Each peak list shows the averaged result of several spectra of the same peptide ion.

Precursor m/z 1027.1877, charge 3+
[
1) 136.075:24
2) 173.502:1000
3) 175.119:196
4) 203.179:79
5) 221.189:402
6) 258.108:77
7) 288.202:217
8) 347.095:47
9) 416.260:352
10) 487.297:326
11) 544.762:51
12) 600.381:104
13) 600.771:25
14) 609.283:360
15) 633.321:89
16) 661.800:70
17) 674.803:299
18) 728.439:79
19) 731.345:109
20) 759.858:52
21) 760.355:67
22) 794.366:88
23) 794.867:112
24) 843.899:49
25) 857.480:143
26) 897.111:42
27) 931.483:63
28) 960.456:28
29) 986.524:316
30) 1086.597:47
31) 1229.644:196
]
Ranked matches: {"KGRYC(+57.02)MQLAQIQEMIGSVEEQLAQLR": "90%"}
Modified residues: carbamidomethylation on C5; Formula: C130H219N39O41S3; Monoisotopic mass: 3078.5413 Da; Cleavages seen: 9 of 25; Protein: Keratin, type I cytoskeletal 14 (KRT14, P02533); Location: 363-388; Species: Homo sapiens
Matched peaks:
* 175.119 = y1
* 288.202 = y2
* 416.260 = y3
* 487.297 = y4
* 600.381 = y5
* 728.439 = y6
* 857.480 = y7
* 986.524 = y8
* 1229.644 = y11
* 258.108 = QE internal
* 136.075 = imm(Y)

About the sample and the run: Organism: Homo sapiens. Fragmentation = HCD.